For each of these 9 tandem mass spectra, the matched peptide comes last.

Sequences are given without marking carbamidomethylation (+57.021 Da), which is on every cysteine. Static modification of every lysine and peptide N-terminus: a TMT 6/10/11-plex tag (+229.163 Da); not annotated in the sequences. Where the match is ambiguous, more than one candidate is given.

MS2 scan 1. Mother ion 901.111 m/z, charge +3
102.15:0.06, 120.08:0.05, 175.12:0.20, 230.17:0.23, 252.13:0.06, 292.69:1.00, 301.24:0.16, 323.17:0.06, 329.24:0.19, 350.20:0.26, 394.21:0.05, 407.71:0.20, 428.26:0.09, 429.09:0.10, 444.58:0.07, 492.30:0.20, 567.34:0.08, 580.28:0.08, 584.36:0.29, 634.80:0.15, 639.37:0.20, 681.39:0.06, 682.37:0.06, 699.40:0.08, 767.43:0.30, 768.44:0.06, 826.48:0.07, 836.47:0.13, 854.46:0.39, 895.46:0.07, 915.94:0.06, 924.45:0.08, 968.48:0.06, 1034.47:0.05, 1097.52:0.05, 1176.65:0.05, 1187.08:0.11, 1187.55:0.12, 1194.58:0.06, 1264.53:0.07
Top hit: VYFQSPPGAAGEGPGGADDDGPVRR (prob. 0.90)
Modified residues: only the fixed ones | Calculated mass: 2700.3095 Da | Bond coverage: 10 of 24 | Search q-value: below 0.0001 | Order taken from the database: P6-E12, G13-D18, G21-R24
Labelled peaks: 120.08 imm. F, 175.12 y1, 230.17 tag ion, 252.13 PPG internal, 292.69 y5(2+), 301.24 a1, 323.17 PPGA internal, 329.24 b1, 350.20 y6(2+), 394.21 PPGAA internal, 407.71 y7(2+), 492.30 b2, 567.34 y5-17, 584.36 y5, 634.80 y13(2+), 639.37 b3, 681.39 y6-18, 682.37 y6-17, 767.43 b4, 854.46 b5

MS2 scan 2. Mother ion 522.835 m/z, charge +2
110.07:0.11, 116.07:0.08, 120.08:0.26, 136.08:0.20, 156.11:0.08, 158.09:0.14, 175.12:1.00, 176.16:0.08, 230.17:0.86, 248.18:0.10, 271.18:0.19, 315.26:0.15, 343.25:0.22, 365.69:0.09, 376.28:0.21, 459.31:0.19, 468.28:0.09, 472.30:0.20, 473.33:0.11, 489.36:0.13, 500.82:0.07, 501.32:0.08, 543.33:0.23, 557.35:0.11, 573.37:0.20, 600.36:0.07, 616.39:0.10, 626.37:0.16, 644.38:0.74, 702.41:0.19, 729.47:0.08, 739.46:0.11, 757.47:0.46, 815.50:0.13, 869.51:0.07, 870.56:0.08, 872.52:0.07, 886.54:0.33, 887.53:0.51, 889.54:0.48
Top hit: LEATLIR (prob. 0.99)
Modified residues: only the fixed ones | Calculated mass: 1043.6542 Da | Bond coverage: 6 of 6 | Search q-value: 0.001 | Protein match: Dipeptidyl peptidase 2 (Dpp7, Q9EPB1) | Order taken from the database: none
Labelled peaks: 158.09 y1-17, 175.12 y1, 230.17 tag ion, 271.18 y2-17, 315.26 a1, 343.25 b1, 472.30 b2, 543.33 b3, 573.37 y5, 616.39 a4, 626.37 b4-18, 644.38 b4, 702.41 y6, 729.47 a5, 739.46 b5-18, 757.47 b5

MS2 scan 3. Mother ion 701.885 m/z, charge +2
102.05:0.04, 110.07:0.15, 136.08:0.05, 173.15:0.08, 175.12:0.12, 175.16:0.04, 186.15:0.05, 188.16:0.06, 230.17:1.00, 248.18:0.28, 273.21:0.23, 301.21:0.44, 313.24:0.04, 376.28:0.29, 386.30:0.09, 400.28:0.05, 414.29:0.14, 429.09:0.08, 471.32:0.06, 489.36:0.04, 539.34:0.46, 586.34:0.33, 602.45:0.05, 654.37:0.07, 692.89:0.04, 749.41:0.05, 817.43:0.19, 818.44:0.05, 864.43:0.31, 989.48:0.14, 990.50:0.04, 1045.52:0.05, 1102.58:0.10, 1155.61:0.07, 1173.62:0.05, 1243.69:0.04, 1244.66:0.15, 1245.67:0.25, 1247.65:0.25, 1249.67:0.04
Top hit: ALGDYDYK (prob. 0.99)
Modified residues: only the fixed ones | Calculated mass: 1401.7546 Da | Bond coverage: 7 of 7 | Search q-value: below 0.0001 | Protein match: Protein phosphatase 1B (Ppm1b, P35815) | Order taken from the database: none
Labelled peaks: 136.08 imm. Y, 230.17 tag ion, 273.21 a1, 301.21 b1, 376.28 y1, 386.30 a2, 414.29 b2, 471.32 b3, 539.34 y2, 586.34 b4, 654.37 y3, 692.89 prec-18(2+), 817.43 y4, 864.43 b6, 989.48 y6

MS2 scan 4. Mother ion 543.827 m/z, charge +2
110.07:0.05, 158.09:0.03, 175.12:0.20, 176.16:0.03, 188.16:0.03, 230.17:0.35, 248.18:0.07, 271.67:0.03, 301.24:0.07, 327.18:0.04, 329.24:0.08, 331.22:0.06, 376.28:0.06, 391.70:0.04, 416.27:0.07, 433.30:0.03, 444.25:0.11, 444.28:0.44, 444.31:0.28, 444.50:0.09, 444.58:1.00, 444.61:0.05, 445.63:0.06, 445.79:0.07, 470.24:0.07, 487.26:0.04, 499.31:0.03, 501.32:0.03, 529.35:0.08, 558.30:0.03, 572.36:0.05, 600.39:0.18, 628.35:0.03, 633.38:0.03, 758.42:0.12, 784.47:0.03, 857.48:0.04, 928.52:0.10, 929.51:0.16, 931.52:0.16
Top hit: VSIAPSQR (prob. 0.99)
Modified residues: only the fixed ones | Calculated mass: 1085.6396 Da | Bond coverage: 6 of 7 | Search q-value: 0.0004 | Protein match: U4/U6 small nuclear ribonucleoprotein Prp3 (Prpf3, A0A8I6GK69) | Order taken from the database: P5-S6
Labelled peaks: 158.09 y1-17, 175.12 y1, 230.17 tag ion, 301.24 a1, 329.24 b1, 416.27 b2, 470.24 y4-17, 487.26 y4, 529.35 b3, 558.30 y5, 600.39 b4, 758.42 y7, 784.47 b6

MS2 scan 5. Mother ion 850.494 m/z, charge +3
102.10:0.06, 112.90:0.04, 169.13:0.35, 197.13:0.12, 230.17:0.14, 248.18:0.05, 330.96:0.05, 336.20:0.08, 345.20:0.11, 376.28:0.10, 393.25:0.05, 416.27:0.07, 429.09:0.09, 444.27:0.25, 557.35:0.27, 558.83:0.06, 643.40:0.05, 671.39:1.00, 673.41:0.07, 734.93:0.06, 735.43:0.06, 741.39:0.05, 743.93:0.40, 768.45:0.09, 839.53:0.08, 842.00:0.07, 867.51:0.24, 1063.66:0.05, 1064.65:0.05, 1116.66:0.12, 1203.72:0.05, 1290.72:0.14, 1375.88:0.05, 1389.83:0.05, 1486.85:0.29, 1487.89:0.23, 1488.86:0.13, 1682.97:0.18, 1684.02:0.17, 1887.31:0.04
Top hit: DVLNPVPVPVSSPTTTKPSR (prob. 0.90)
Modified residues: only the fixed ones | Calculated mass: 2548.4630 Da | Bond coverage: 9 of 19 | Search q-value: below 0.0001 | Protein match: La ribonucleoprotein 4 (Larp4, A0A8I6ABX4) | Order taken from the database: P7-V8, P9-V10, P13-R20
Labelled peaks: 169.13 PV-28 internal, 197.13 PV internal, 230.17 tag ion, 345.20 b1, 393.25 PVPV internal, 416.27 a2, 444.27 b2, 557.35 b3, 558.83 y8(2+), 671.39 b4, 734.93 y12-18(2+), 735.43 y12-18(2+) 13C, 743.93 y12(2+), 768.45 b5, 842.00 y14(2+), 867.51 b6, 1116.66 y8, 1290.72 y10, 1486.85 y12, 1682.97 y14

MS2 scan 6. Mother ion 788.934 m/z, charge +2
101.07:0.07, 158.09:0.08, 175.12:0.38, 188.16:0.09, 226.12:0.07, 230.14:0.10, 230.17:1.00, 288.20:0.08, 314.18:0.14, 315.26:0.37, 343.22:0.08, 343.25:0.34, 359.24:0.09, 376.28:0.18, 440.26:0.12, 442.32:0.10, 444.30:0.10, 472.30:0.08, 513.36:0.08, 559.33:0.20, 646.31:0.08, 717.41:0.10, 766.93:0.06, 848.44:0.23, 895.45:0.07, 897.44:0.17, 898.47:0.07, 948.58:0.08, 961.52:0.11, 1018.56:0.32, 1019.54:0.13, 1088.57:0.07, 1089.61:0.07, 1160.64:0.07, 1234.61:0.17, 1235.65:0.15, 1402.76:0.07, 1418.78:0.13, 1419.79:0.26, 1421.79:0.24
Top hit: ITDGTMLQAIER (prob. 0.99)
Modified residues: only the fixed ones | Calculated mass: 1575.8493 Da | Bond coverage: 7 of 11 | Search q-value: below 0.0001 | Protein match: Coatomer subunit gamma-2 (Copg2, D4ABY2) | Order taken from the database: G4-T5, Q8-E11
Labelled peaks: 101.07 imm. Q, 158.09 y1-17, 175.12 y1, 230.17 tag ion, 315.26 a1, 343.25 b1, 444.30 b2, 559.33 b3, 717.41 b5, 848.44 b6, 961.52 b7, 1234.61 y11

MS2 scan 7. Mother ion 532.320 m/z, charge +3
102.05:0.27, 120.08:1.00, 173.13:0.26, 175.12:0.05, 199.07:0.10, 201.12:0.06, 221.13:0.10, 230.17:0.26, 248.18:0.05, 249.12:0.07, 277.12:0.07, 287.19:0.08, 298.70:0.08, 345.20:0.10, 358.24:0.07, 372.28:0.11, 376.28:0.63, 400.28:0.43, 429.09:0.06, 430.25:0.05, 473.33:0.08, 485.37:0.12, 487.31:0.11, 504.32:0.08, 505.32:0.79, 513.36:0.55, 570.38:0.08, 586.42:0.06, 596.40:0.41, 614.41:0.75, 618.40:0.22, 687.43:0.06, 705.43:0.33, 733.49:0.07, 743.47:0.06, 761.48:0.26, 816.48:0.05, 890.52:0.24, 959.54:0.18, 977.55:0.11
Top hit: GLITFESLEK (prob. 0.99)
Modified residues: only the fixed ones | Calculated mass: 1593.9384 Da | Bond coverage: 9 of 9 | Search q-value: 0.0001 | Protein match: Plasminogen receptor (KT) (Plgrkt, D4ACN8) | Order taken from the database: none
Labelled peaks: 102.05 imm. E, 120.08 imm. F, 173.13 SL-28 internal, 201.12 SL internal, 221.13 TF-28 internal, 230.17 tag ion, 249.12 TF internal, 277.12 FE internal, 287.19 b1, 372.28 a2, 376.28 y1, 400.28 b2, 485.37 a3, 487.31 y2-18, 505.32 y2, 513.36 b3, 586.42 a4, 596.40 b4-18, 614.41 b4, 618.40 y3, 705.43 y4, 733.49 a5, 743.47 b5-18, 761.48 b5, 890.52 b6, 959.54 b7-18, 977.55 b7

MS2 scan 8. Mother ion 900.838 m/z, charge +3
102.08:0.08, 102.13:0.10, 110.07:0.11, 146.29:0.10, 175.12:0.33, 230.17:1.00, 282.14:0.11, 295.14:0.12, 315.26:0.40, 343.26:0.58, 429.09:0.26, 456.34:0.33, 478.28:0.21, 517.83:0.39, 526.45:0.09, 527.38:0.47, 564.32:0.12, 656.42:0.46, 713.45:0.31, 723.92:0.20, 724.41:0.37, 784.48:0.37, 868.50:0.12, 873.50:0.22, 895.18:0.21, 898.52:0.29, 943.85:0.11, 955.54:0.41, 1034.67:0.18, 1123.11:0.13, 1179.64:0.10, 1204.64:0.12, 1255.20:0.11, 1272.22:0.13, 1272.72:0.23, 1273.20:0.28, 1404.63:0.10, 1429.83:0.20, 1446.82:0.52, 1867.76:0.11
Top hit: IIAEGANGPTTPEADKIFLER (prob. 0.99)
Modified residues: only the fixed ones | Calculated mass: 2699.4900 Da | Bond coverage: 12 of 20 | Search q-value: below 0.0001 | Protein match: Glutamate dehydrogenase 1, mitochondrial (Glud1, P10860) | Order taken from the database: P9-T11, P12-D15, K16-I17, F18-E20
Labelled peaks: 175.12 y1, 230.17 tag ion, 315.26 a1, 343.26 b1, 456.34 b2, 517.83 y6(2+), 527.38 b3, 564.32 y4, 656.42 b4, 713.45 b5, 723.92 y10(2+), 784.48 b6, 873.50 y13(2+), 895.18 prec-17(3+), 898.52 b7, 955.54 b8, 1034.67 y6, 1123.11 y19(2+), 1179.64 y20(2+), 1255.20 b20-17(2+), 1446.82 y10

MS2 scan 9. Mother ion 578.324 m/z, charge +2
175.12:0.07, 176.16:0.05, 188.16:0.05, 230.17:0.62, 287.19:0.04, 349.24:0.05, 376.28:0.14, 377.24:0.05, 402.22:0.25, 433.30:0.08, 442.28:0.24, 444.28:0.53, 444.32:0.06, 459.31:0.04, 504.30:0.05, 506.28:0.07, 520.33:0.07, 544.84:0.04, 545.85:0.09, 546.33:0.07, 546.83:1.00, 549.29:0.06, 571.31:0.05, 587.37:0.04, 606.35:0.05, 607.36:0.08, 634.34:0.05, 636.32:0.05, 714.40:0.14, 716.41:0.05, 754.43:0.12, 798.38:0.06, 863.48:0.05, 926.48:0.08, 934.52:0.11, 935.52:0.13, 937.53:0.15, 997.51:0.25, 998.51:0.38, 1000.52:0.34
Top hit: GDFSSGK (prob. 0.99)
Modified residues: only the fixed ones | Calculated mass: 1154.6337 Da | Bond coverage: 6 of 6 | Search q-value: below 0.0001 | Order taken from the database: none
Labelled peaks: 230.17 tag ion, 287.19 b1, 376.28 y1, 402.22 b2, 433.30 y2, 520.33 y3, 549.29 b3, 607.36 y4, 636.32 b4, 754.43 y5

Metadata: Derived from Rattus norvegicus. RIPA lysis, TCEP reduction, iodoacetamide alkylation, methanol/chloroform precipitation, trypsin/LysC digestion, TMT10plex labelling and pooling, TiO2 phosphopeptide enrichment; nano RP-LC MS/MS on an LTQ Orbitrap Elite with C18 PepMap columns. Digestion: trypsin. Instrument: LTQ Orbitrap Elite.